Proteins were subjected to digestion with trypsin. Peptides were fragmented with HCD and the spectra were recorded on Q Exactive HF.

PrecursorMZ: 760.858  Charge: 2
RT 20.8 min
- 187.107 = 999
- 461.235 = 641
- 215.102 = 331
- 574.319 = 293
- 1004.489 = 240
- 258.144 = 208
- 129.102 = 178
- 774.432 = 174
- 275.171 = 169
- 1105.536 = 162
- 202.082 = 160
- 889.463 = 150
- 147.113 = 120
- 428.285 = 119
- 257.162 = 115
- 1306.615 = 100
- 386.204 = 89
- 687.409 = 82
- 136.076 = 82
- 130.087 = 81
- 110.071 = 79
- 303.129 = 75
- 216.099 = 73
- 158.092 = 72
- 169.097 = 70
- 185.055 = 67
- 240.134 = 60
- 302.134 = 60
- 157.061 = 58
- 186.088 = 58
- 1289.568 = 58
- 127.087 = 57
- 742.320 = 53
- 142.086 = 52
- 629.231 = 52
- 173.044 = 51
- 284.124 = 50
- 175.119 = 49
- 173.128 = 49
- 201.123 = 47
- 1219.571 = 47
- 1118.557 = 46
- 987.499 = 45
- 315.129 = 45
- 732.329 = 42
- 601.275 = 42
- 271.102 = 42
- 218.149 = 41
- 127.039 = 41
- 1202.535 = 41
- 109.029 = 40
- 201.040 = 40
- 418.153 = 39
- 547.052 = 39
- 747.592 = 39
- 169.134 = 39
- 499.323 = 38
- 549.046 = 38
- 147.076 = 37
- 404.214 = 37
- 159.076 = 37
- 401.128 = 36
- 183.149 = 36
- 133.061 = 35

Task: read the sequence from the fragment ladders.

The precursor m/z of 760.858 at charge 2+ translates to a neutral mass of 1519.701 Da.

In the y series, reading runs from the C-terminus and begins at water plus a proton (19.018):
y1 147.113: +128.095 = K
y2 275.171: +128.058 = Q
y3 404.214: +129.043 = E
y4 461.235: +57.021 = G
y5 574.319: +113.084 = L/I
y6 687.409: +113.090 = L/I
y7 774.432: +87.023 = S
y8 889.463: +115.031 = D
y9 1004.489: +115.026 = D
y10 1105.536: +101.047 = T
y11 1219.571: +114.035 = N
y12 1306.615: +87.044 = S
From the final y ion to the full peptide (MH+): 214.09 = a gap that could be D + V

The b series is read from the N-terminus and starts from a proton (1.007):
b2 215.102: +214.095 = a gap that could be D + V
b3 302.134: +87.032 = S

Result: [gap 214.095]SNTDDSLLGEQK, incomplete where a mass is shown. Mass does not tell L from I, so L stands for either.

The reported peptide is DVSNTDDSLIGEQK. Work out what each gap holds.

214.095 = DV (calculated 214.095)
The peptide's calculated mass is 1519.700 Da.

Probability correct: 0.99
Annotated peaks:
- a(2), 187.107
- y(4), 461.235
- b(2), 215.102
- y(5), 574.319
- y(9), 1004.489
- y(2)-NH3, 258.144
- y(1)-H2O, 129.102
- y(7), 774.432
- y(2), 275.171
- y(10), 1105.536
- SN internal, 202.082
- y(8), 889.463
- y(1), 147.113
- y(2)-H2O, 257.162
- y(12), 1306.615
- y(3)-H2O, 386.204
- y(6), 687.409
- y(1)-NH3, 130.087
- SNT internal, 303.129
- NT internal, 216.099
- b(3), 302.134
- b(3)-H2O, 284.124
- SL-CO internal, 173.128
- SL internal, 201.123
- y(11), 1219.571
- GEQ internal, 315.129
- SNTD internal, 418.153
- y(3), 404.214